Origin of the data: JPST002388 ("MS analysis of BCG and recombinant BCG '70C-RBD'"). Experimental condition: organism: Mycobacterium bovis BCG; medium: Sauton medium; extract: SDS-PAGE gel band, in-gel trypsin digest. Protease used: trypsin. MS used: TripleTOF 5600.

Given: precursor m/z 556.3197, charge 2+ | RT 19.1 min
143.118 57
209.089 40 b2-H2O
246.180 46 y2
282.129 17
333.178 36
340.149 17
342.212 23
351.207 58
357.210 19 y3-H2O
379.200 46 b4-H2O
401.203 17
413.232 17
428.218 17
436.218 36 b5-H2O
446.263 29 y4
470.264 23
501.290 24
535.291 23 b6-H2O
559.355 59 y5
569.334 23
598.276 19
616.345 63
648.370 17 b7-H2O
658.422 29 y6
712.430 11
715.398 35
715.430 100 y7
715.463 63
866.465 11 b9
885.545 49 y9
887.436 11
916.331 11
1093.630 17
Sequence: EPGIGVIAEVK
Probability: 0.99
Other candidates: none
Error: -3.3 ppm | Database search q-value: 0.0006